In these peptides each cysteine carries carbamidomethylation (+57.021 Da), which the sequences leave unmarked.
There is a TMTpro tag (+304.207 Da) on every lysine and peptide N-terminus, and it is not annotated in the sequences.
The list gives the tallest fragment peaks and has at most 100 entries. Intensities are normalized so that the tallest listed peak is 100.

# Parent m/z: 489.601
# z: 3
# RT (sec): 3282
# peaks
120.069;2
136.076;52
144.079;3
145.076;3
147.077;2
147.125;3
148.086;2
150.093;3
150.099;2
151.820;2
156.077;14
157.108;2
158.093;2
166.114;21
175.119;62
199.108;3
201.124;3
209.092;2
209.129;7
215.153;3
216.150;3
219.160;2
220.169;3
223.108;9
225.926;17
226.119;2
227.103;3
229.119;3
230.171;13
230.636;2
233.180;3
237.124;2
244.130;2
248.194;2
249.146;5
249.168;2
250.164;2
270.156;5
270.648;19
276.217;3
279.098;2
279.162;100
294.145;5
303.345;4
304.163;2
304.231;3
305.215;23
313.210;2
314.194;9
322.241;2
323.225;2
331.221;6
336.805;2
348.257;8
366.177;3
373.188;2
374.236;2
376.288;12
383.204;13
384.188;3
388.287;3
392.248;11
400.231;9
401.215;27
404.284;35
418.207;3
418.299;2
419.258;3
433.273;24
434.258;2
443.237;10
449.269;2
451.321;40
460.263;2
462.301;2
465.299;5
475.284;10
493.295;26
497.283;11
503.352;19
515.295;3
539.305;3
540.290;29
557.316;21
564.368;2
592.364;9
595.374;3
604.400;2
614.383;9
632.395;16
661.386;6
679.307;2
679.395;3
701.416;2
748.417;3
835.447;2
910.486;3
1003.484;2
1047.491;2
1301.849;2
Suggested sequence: VVEYDPERR (very strong)
Calculated mass: 1465.7850 Da; Share of listed intensity explained: 57%; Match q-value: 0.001; Protein match: H/ACA ribonucleoprotein complex subunit DKC1 (Dkc1, P40615); Protein positions: 205-213; Protein's organism: Rattus norvegicus; Measured neutral mass: 1465.781 Da; Residues whose order the peaks leave open: Y4-D5
Ion assignments:
- 279.162: y4(2+)
- 175.119: y1
- 136.076: immonium Y
- 404.284: b1
- 540.290: y4-17
- 305.215: intact tag
- 166.114: y2(2+)
- 557.316: y4
- 503.352: b2
- 270.648: y4-17(2+)
- 632.395: b3
- 383.204: PER internal
- 376.288: a1
- 443.237: y3-17
- 614.383: b3-18
- 314.194: y2-17
- 331.221: y2
- 270.156: y4-18(2+)
- 199.108: PE-28 internal
- 910.486: b5
- 229.119: VE internal
- 227.103: PE internal
- 418.207: y6(2+)
- 201.124: VE-28 internal
- 539.305: y4-18
- 230.636: y3(2+)
- 460.263: y3
- 313.210: y2-18
- 604.400: a3
- 279.098: YD internal
- 158.093: y1-17
- 157.108: y1-18
- 209.092: PE-18 internal

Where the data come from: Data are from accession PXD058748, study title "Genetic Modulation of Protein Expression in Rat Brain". This sample is of Rattus norvegicus origin. Experimental condition: material: whole brain. Enzyme: trypsin. The spectra come from Orbitrap Fusion, and fragmentation was by HCD.